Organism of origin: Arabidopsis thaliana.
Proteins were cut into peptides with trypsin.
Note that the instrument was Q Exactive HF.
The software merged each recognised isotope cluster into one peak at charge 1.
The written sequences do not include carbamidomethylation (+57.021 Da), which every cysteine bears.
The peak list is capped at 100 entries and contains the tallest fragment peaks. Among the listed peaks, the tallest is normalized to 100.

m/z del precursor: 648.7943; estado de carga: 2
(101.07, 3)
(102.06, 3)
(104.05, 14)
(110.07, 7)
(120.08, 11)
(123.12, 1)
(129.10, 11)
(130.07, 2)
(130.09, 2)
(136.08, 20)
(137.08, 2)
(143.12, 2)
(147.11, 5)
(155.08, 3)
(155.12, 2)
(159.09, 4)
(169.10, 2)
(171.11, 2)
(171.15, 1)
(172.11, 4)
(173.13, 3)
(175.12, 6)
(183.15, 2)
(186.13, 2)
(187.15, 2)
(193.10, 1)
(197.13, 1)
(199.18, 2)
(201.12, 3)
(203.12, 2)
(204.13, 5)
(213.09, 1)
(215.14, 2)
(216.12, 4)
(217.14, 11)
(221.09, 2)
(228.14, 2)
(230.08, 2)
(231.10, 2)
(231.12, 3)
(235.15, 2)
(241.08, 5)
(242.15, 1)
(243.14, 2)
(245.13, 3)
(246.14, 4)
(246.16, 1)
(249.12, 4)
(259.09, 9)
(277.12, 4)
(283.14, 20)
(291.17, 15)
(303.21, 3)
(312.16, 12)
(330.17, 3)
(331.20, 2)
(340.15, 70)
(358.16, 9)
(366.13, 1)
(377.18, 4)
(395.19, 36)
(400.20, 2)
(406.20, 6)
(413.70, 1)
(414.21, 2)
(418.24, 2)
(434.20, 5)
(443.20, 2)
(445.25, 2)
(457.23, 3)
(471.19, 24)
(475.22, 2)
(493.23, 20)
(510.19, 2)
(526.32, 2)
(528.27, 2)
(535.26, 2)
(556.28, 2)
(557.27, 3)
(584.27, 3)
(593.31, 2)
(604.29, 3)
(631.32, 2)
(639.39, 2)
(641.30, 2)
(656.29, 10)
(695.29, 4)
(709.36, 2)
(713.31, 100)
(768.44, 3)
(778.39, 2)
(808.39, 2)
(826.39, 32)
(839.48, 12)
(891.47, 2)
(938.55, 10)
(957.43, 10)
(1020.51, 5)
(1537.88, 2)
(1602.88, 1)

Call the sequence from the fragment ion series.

Since the precursor at m/z 648.7943 has charge 2+, its neutral mass is 1295.574 Da.

For the y series, read from the C-terminus and start from water plus a proton (19.018):
y1 147.11: +128.09 = K
y2 204.13: +57.02 = G
y3 291.17: +87.04 = S
y4 406.20: +115.03 = D
y5 493.23: +87.03 = S
y6 656.29: +163.06 = Y
y7 713.31: +57.02 = G
y8 826.39: +113.08 = L/I
y9 957.43: +131.04 = M
From: last y ion; to: whole peptide (MH+); difference: 339.15 = a stretch of undetermined residues

b fragments, read from the N-terminus, starting with one proton (1.007):
b 241.08: +240.07 = a stretch of undetermined residues
b 340.15: +99.07 = V
b 471.19: +131.04 = M
b 584.27: +113.08 = L/I
b 641.30: +57.03 = G

Reading, N- to C-terminus: (240.07 Da)VMLGYSDSGK (unresolved stretches are given as masses). Any L could be I.

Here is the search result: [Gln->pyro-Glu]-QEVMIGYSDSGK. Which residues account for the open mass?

- [Gln->pyro-Glu]-QE: calculated 240.075, observed 240.07
The whole peptide comes to 1295.570 Da, against 1295.574 measured.

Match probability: 99%
Interpreted peaks: 101.07 is imm. Q; 102.06 is imm. E; 104.05 is imm. M; 129.10 is y1-H2O; 130.09 is y1-NH3; 136.08 is imm. Y; 137.08 is imm. Y iso1; 143.12 is int. IG-CO; 147.11 is y1; 171.11 is int. IG; 186.13 is y2-H2O; 204.13 is y2; 213.09 is a2; 217.14 is int. MI-CO; 241.08 is b2; 245.13 is int. MI; 291.17 is y3; 312.16 is a3; 340.15 is b3; 406.20 is y4; 413.70 is y8²⁺; 443.20 is a4; 471.19 is b4; 475.22 is y5-H2O; 493.23 is y5; 556.28 is a5; 584.27 is b5; 641.30 is b6; 656.29 is y6; 695.29 is y7-H2O; 713.31 is y7; 808.39 is y8-H2O; 826.39 is y8; 957.43 is y9